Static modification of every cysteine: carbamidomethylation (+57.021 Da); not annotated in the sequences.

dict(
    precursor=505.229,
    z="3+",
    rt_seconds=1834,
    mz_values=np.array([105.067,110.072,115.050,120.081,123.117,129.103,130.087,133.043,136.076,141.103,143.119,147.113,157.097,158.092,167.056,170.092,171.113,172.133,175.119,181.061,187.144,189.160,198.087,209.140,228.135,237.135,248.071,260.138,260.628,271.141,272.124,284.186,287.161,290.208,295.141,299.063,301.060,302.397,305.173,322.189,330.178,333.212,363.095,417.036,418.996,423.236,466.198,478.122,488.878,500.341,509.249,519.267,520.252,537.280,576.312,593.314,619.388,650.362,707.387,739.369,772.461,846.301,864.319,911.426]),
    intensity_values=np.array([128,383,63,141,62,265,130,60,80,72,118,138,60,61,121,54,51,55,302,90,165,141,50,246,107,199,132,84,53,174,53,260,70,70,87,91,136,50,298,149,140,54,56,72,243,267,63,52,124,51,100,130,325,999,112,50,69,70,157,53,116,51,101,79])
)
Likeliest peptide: SK[+114.0429]SCDDGLNTFR
Probability correct: 99%
Chemical formula: C60H96N20O24S
Bond coverage: 7 of 11
Source protein: Rho GTPase-activating protein 23 (ARHGAP23, Q9P227)
Position in protein: 621-632
Precursor neutral mass: 1512.665 Da
Matched peaks: 120.081: F immonium; 133.043: C(cam) immonium; 158.092: y1-NH3; 175.119: y1; 260.138: y4-H2O++; 260.628: y4-NH3++; 322.189: y2; 330.178: b2; 363.095: int(SCD); 423.236: y3; 478.122: int(SCDD); 519.267: y4-H2O; 520.252: y4-NH3; 537.280: y4; 650.362: y5; 707.387: y6; 846.301: b7-H2O; 864.319: b7

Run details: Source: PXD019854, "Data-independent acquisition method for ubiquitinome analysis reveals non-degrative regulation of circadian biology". Taxon: Homo sapiens. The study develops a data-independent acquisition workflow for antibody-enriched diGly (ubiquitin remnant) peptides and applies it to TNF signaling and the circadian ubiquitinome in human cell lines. Sample conditions: strain: U2OS; material: cells; treatment: MG132 (proteasome inhibitor); dose: 10 µM; time: 4 h; medium: DMEM with 10% fetal bovine serum; extract: diGly (K-ε-GG) antibody enrichment; fraction: pool P2. Proteins were digested with trypsin. Measured on Q Exactive (HCD).